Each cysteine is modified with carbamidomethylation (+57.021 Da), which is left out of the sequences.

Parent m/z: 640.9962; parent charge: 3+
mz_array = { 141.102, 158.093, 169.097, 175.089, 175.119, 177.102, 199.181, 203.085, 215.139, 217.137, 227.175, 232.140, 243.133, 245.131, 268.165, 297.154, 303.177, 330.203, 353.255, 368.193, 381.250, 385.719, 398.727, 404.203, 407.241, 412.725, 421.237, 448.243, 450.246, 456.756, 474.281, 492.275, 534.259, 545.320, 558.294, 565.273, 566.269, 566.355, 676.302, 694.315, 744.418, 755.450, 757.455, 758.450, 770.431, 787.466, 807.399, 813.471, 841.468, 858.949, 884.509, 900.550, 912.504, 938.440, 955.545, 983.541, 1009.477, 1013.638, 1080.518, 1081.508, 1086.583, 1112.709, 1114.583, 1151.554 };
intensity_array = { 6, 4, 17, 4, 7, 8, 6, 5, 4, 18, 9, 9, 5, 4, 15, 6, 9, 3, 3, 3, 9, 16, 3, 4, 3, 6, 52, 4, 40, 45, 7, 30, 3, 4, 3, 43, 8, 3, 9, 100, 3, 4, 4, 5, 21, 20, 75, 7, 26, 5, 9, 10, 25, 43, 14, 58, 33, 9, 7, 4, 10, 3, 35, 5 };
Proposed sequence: GFLRPAQAAAMIEDFAGR 99%
Calculated mass: 1919.9676 Da
Precursor mass error: -0.4 ppm
Intensity explained: 86%
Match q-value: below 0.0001
Neutral mass: 1919.967 Da
Peak identities: 141.10 int(PA-CO), 158.09 y1-NH3, 169.10 int(PA), 175.09 int(AM-CO), 175.12 y1, 177.10 a2, 203.09 int(AM), 215.14 int(IE-CO), 217.14 int(MI-CO), 232.14 y2, 243.13 int(IE), 245.13 int(MI), 297.15 int(PAQ), 303.18 y3, 368.19 int(PAQA), 385.72 b7^2, 404.20 y7^2, 412.73 b8-NH3^2, 421.24 b8^2, 448.24 b9-NH3^2, 450.25 y4, 456.76 b9^2, 474.28 b4, 492.28 b10^2, 565.27 y5, 676.30 y6-H2O, 694.32 y6, 770.43 b7, 807.40 y7, 813.47 a8, 841.47 b8, 858.95 y16^2, 884.51 a9, 912.50 b9, 938.44 y8, 955.55 a10, 983.54 b10, 1009.48 y9, 1080.52 y10, 1086.58 a11, 1114.58 b11, 1151.55 y11

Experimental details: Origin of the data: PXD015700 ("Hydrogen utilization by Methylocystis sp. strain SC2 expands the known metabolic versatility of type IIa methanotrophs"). Sample organism: Methylocystis hydrogenophila. Experimental condition: strain: SC2; material: cells. The peptides come from proteins digested with trypsin. Data acquired on Q Exactive.